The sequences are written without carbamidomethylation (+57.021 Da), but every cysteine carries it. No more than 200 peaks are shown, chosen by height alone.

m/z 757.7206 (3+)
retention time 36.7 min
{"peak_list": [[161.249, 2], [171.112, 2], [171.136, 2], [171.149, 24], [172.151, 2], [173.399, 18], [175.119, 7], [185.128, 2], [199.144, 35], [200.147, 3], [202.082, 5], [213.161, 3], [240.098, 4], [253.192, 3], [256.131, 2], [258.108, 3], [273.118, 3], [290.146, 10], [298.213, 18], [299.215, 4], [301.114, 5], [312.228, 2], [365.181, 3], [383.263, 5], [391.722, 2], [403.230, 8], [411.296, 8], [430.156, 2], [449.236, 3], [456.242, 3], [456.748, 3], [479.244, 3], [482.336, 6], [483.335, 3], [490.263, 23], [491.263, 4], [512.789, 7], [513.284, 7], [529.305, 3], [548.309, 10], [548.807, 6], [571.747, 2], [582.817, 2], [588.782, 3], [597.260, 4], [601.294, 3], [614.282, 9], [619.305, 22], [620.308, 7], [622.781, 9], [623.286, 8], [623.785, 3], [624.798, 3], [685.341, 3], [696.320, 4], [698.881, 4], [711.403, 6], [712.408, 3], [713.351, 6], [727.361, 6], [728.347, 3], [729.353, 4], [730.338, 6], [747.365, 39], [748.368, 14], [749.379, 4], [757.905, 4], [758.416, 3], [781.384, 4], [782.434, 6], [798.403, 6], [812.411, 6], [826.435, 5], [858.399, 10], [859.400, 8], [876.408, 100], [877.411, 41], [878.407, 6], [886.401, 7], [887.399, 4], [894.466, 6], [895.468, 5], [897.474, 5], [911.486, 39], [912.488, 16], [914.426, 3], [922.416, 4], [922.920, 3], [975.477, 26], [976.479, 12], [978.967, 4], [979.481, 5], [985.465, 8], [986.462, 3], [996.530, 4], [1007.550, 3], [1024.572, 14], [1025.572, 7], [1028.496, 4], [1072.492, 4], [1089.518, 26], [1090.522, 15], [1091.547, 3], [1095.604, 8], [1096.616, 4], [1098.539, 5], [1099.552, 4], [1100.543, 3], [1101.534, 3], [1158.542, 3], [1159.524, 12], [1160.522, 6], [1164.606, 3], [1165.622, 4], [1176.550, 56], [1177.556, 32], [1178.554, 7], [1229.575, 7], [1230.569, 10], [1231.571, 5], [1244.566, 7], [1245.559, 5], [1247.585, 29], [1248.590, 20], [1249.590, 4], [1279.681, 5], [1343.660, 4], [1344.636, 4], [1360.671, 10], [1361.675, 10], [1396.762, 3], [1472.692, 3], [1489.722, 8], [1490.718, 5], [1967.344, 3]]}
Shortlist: {"VVVLANDAELASNVEQESLDR": 0.99}
Mods: none; Calculated monoisotopic mass: 2270.1390 Da; Precursor mass error: +0.4 ppm; Cleavages seen: 18 of 20; From protein: ATP synthase epsilon chain (atpC, A0A0D8FWQ8); Observed mass: 2270.140 Da; Stretches of unproven order: N6-D7
Fragment ions:
- 175.119: y1
- 290.146: y2
- 403.230: y3
- 490.263: y4
- 619.305: y5
- 747.365: y6
- 876.408: y7
- 975.477: y8
- 1089.518: y9
- 1176.550: y10
- 588.782: y10 2+
- 1247.585: y11
- 1360.671: y12
- 1489.722: y13
- 199.144: b2
- 298.213: b3
- 411.296: b4
- 482.336: b5
- 711.403: b7
- 782.434: b8
- 911.486: b9
- 1024.572: b10
- 1095.604: b11
- 273.118: y2-NH3
- 601.294: y5-H2O
- 729.353: y6-H2O
- 730.338: y6-NH3
- 365.181: y6-H2O 2+
- 858.399: y7-H2O
- 1072.492: y9-NH3
- 1158.542: y10-H2O
- 1159.524: y10-NH3
- 1229.575: y11-H2O
- 1230.569: y11-NH3
- 1472.692: y13-NH3
- 886.401: y16-H2O 2+
- 922.416: y17-NH3 2+
- 978.967: y18-NH3 2+
- 1028.496: y19-NH3 2+
- 894.466: b9-NH3
- 1007.550: b10-NH3
- 1165.622: b12-NH3
- 171.149: a2
- 185.128: int. LA
- 202.082: int. SN
- 213.161: int. VL
- 240.098: int. EQ-H2O
- 258.108: int. EQ
- 301.114: int. AND
- 312.228: int. VVL
- 383.263: int. VVLA
- 430.156: int. NDAE
- 172.151: a2 isotope
- 200.147: b2 isotope
- 299.215: b3 isotope
- 483.335: b5 isotope
- 491.263: y4 isotope
- 620.308: y5 isotope
- 712.408: b7 isotope
- 748.368: y6 isotope
- 859.400: y7-H2O isotope
- 877.411: y7 isotope
- 878.407: y7 2nd isotope
- 895.468: b9-NH3 isotope
- 912.488: b9 isotope
- 922.920: y17-NH3 2+ isotope
- 976.479: y8 isotope
- 1025.572: b10 isotope
- 1090.522: y9 isotope
- 1096.616: b11 isotope
- 1160.522: y10-NH3 isotope
- 1177.556: y10 isotope
- 1178.554: y10 2nd isotope
- 1231.571: y11-NH3 isotope
- 1248.590: y11 isotope
- 1249.590: y11 2nd isotope
- 1361.675: y12 isotope
- 1490.718: y13 isotope

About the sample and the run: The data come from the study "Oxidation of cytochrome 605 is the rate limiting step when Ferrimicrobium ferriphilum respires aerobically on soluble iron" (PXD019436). Species of origin: Ferrimicrobium acidiphilum DSM 19497. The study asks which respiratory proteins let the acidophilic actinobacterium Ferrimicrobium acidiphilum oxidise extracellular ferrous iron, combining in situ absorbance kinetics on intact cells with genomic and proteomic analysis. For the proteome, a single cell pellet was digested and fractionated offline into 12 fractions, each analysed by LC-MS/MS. Sample details: run type: fraction series; strain: DSM 19497; material: cells; fraction: basic reverse phase fraction 06. The enzyme used for digestion was trypsin. MS/MS on Orbitrap Fusion, fragmentation by HCD.